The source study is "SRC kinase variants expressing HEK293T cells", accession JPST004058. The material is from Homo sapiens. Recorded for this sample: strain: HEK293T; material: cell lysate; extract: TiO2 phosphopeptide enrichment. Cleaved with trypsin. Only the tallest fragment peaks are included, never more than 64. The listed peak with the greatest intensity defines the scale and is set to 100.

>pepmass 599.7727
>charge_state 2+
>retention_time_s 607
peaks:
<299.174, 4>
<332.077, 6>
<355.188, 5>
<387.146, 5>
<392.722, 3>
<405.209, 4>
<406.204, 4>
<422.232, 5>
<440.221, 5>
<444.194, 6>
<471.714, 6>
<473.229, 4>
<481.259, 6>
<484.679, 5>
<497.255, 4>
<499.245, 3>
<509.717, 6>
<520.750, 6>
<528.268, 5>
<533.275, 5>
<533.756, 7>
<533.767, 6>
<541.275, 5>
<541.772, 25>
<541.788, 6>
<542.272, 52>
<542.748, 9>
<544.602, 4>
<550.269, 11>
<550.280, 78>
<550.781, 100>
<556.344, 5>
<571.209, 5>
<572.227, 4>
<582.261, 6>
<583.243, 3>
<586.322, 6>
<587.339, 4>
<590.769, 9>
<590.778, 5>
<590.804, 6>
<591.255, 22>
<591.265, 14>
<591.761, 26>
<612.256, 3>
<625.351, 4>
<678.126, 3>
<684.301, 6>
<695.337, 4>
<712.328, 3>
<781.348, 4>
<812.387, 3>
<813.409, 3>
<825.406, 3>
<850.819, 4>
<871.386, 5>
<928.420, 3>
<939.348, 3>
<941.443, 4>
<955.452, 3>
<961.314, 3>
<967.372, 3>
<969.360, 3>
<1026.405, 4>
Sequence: QEEKLS(ph)QEK - 0.99
Calculated mass: 1197.5278 Da; Precursor mass error: +2.5 ppm; Protein match: AP-4 complex subunit epsilon-1 (AP4E1, Q9UPM8); Residues: 647-655; Protein's organism: Homo sapiens; Measured neutral mass: 1197.531 Da; Residues the ladder does not order: Q1-E2, S6-K9
Annotated peaks: 571.209 [y4+]; 684.301 [y5+]; 812.387 [y6+]; 941.443 [y7+]; 387.146 [b3+]; 473.229 [y4-H3PO4+]; 586.322 [y5-H3PO4+]; 422.232 [y7-H3PO4++]; 825.406 [b7-H3PO4+]; 550.781 [precursor-H3PO4++]; 590.769 [precursor-H2O++]; 591.255 [precursor-NH3++]; 591.761 [precursor-NH3++ 13C]